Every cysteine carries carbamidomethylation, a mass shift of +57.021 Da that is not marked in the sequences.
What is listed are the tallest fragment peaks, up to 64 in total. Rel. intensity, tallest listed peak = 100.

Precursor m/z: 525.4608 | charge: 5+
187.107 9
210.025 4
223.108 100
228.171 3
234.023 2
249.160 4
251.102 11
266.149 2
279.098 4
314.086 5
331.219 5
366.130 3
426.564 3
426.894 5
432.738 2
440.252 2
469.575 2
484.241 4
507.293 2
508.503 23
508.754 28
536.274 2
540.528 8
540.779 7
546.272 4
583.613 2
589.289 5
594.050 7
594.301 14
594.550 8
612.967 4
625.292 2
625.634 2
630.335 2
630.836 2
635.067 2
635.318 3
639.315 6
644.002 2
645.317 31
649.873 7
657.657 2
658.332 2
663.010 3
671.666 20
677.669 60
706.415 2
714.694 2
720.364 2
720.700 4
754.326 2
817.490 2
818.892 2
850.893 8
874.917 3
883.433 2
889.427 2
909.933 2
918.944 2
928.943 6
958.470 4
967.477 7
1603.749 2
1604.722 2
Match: SYDVKPPAETEEQREAYLADRR [99%]
Formula: C112H175N33O40; Calculated mass: 2622.2674 Da; Cleavages seen: 12 of 21; From protein: 2,3-bisphosphoglycerate-dependent phosphoglycerate mutase (gpmA, P65708); Organism: Staphylococcus aureus; Measured neutral mass: 2622.268 Da
Fragment annotation:
331.219: y2
432.738: y7²⁺
426.564: y10³⁺
469.575: y11³⁺
546.272: y13³⁺
883.433: y14²⁺
589.289: y14³⁺
918.944: y15²⁺
612.967: y15³⁺
967.477: y16²⁺
645.317: y16³⁺
677.669: y17³⁺
720.364: y18³⁺
251.102: b2
366.130: b3
630.335: y10-H2O²⁺
874.917: y14-NH3²⁺
909.933: y15-H2O²⁺
958.470: y16-H2O²⁺
223.108: a2
228.171: internal VK
266.149: internal PPA
279.098: internal YD
440.252: internal DVKP
630.836: y10-H2O²⁺ iso1
720.700: y18³⁺ iso1

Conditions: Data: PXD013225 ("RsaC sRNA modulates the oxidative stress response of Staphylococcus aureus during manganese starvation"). Biological source: Staphylococcus aureus. Cytoplasmic protein extracts from cells grown 6 h, trypsin digestion, label-free spectral count nanoLC-MS/MS (TripleTOF 5600 or Q Exactive), in triplicate. The sample: material: cytoplasmic proteins; method: label-free nanoLC-MS/MS. The proteins had been digested by trypsin.